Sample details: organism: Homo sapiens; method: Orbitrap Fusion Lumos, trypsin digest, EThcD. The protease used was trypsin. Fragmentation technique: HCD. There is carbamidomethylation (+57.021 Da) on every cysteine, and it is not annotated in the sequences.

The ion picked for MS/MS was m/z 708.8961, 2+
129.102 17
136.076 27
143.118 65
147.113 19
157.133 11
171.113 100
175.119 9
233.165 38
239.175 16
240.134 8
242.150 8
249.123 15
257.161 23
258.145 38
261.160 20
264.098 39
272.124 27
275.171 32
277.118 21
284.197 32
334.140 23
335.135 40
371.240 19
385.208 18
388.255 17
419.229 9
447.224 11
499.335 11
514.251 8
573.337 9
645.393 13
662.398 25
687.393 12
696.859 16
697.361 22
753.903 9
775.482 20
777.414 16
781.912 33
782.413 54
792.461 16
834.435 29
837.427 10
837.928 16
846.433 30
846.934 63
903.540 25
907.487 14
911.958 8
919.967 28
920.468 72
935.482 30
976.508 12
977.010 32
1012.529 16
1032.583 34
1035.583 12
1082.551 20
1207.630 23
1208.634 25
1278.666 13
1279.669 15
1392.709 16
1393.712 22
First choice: (+43.01)-DLLEQLYKPVR
Match confidence: toss-up
Competing matches: none in contention
Precursor neutral mass: 1415.778 Da
Ions assigned: Imm-Y = 136.076 | y1 = 175.119 | y2-17 = 257.161 | b2 = 272.124 | y3 = 371.240 | b3 = 385.208 | y4 = 499.335 | b4 = 514.251 | y9(2+) = 573.337 | y5 = 662.398 | y6 = 775.482 | y7 = 903.540 | y8 = 1032.583